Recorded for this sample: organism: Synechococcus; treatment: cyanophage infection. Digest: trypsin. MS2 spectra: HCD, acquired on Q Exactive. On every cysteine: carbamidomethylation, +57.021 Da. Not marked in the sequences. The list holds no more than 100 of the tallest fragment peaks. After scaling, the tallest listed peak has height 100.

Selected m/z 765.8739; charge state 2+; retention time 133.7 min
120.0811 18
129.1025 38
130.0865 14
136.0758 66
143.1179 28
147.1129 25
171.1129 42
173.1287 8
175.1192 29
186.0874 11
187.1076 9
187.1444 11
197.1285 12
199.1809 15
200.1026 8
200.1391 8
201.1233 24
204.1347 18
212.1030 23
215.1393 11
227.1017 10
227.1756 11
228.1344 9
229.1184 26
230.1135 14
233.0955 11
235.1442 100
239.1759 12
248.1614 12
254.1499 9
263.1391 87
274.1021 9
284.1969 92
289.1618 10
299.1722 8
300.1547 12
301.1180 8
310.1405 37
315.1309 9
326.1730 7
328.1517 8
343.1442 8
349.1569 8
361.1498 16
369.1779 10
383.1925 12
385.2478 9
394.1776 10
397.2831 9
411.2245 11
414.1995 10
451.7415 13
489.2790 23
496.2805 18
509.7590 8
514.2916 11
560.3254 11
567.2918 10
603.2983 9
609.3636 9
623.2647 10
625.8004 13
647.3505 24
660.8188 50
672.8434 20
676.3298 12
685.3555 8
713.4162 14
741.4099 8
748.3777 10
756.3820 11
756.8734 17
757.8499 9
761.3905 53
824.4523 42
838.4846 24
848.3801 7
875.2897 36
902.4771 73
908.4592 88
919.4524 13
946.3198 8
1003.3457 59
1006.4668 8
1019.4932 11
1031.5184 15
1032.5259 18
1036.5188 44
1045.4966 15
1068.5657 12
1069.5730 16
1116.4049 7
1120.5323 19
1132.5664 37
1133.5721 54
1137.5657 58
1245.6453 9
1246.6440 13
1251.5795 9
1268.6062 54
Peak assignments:
  175.1192 y(1) +R
  289.1618 y(2) +N
  489.2790 y(4) +SL
  647.3505 y(6) +SA
  761.3905 y(7) +N
  908.4592 y(8) +F
  1036.5188 y(9) +Q
  1137.5657 y(10) +T
  1268.6062 y(11) +M
  263.1391 b(2) +YV
  394.1776 b(3) +M
  1019.4932 y(9)-NH3
  509.7590 y(9)-H2O 2+
  1120.5323 y(10)-NH3
  1251.5795 y(11)-NH3
  625.8004 y(11)-H2O 2+
  235.1442 a(2)
  756.8734 prec-H2O 2+
  120.0811 imm(F)
  136.0758 imm(Y)
Best match: YVMTQFNSASLNR
Conf.: high, 99%
Alternative assignments: none
Elemental formula: C66H103N19O21S | Theoretical neutral mass: 1529.7297 Da | Error: +2.3 ppm | Bonds covered: 9 of 12 | Cleavage: one end was not made by the enzyme | Order not fixed by the main ion series: Y1-V2, S8-A9, S10-L11